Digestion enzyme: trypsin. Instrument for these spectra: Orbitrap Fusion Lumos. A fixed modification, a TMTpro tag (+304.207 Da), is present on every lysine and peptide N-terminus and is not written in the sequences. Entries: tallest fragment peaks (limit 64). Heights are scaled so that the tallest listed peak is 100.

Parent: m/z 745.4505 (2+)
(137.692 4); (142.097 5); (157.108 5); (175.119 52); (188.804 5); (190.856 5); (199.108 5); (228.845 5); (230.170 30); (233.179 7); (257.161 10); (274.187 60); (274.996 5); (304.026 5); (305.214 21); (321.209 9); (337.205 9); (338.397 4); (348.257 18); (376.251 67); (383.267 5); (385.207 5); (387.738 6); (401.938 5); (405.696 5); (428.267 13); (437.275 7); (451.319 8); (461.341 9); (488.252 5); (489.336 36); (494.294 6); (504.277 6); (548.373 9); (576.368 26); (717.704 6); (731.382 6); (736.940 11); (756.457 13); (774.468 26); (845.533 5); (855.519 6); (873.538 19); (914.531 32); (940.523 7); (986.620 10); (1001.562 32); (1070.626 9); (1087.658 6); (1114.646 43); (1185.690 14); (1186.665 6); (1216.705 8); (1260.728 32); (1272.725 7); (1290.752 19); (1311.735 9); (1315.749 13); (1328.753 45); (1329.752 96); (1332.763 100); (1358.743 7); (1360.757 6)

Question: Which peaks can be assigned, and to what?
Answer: y1-H2O = 157.108; y1 = 175.119; internal PT = 199.108; y2-NH3 = 257.161; y2 = 274.187; intact tag = 305.214; a1 = 348.257; b1 = 376.251; internal SPTV = 385.207; a2 = 461.341; b2 = 489.336; y4 = 504.277; a3 = 548.373; b3 = 576.368; parent-NH3^2 = 736.940; b5-H2O = 756.457; b5 = 774.468; b6-H2O = 855.519; b6 = 873.538; y8 = 914.531; b7 = 986.620; y9 = 1001.562; b8 = 1087.658; y10 = 1114.646; b9 = 1216.705

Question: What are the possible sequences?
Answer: AISPTVITEVR
Match confidence: 99%

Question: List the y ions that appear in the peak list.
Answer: y1, y2, y4, y8, y9 and y10.

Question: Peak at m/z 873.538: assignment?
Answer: m/z 873.538 represents b6, namely the first 6 residues (AISPTV), charge 1+.